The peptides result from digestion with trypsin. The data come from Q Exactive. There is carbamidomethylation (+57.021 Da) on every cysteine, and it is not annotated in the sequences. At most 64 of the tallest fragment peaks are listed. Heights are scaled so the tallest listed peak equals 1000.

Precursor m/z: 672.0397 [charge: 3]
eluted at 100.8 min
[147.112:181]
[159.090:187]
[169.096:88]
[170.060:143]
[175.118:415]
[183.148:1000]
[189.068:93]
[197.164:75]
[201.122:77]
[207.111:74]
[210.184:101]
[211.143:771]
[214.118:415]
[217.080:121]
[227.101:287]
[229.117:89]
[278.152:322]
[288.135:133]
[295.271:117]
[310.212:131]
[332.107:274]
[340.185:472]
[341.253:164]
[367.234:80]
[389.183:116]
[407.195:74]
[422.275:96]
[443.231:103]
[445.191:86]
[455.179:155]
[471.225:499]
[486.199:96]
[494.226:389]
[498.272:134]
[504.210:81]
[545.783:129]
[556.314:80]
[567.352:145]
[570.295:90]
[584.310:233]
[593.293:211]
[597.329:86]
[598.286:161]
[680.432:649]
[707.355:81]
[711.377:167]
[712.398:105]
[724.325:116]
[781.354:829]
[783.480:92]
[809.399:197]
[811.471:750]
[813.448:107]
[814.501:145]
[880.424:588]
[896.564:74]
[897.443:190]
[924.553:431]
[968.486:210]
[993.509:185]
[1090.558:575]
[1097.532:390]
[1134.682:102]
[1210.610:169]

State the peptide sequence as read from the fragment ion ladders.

Precursor neutral mass is 2013.097 Da (m/z 672.0397, charge state 3+).

y ions read from the C-terminal end; the starting point is water plus a proton (19.018):
y1 147.112: +128.094 = K
y2 278.152: +131.040 = M
y3 407.195: +129.043 = E
y4 494.226: +87.031 = S
y5 593.293: +99.067 = V
y7 781.354: +188.061 = a gap consistent with G + M, or S + T
y8 880.424: +99.070 = V
y9 993.509: +113.085 = L/I
y10 1090.558: +97.049 = P
From the last y ion up to MH+: 923.55 = a gap that this step does not resolve

From the N-terminus, the b series, with one proton (1.007) as its origin:
b ion 341.253: +340.246 = a gap that this step does not resolve
b ion 567.352: +226.099 = a gap consistent with E + P
b ion 680.432: +113.080 = L/I
b ion 811.471: +131.039 = M
b ion 924.553: +113.082 = L/I
b ion 1134.682: +210.129 = a gap consistent with L/I + P

Putting the steps together: [340.246 Da][226.099 Da]LMLPLV[188.061 Da]VSEMK. This is not a full sequence. L stands for leucine or isoleucine, which have the same mass.

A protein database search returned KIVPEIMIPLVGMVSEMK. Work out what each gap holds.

The gap of 340.246 is KIV, calculated 340.247.
The gap of 226.099 is PE, calculated 226.095.
The gap of 188.061 is GM, calculated 188.062.
The peptide's calculated mass is 2013.108 Da.

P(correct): 99%
Peak assignments: 781.354 -> y7 | 211.143 -> b4-17(2+) | 811.471 -> b7 | 680.432 -> b6 | 880.424 -> y8 | 1090.558 -> y10 | 471.225 -> int. PEIM | 340.185 -> int. PEI | 924.553 -> b8 | 494.226 -> y4 | 278.152 -> y2 | 227.101 -> int. PE | 584.310 -> int. PEIMI | 593.293 -> y5 | 993.509 -> y9 | 147.112 -> y1 | 341.253 -> b3 | 567.352 -> b5 | 498.272 -> int. PLVGM | 288.135 -> int. VGM | 310.212 -> int. IVP | 545.783 -> y10(2+) | 217.080 -> int. SE | 389.183 -> y3-18 | 1134.682 -> b10 | 189.068 -> int. GM | 783.480 -> a7 | 367.234 -> int. PLVG | 896.564 -> a8 | 407.195 -> y3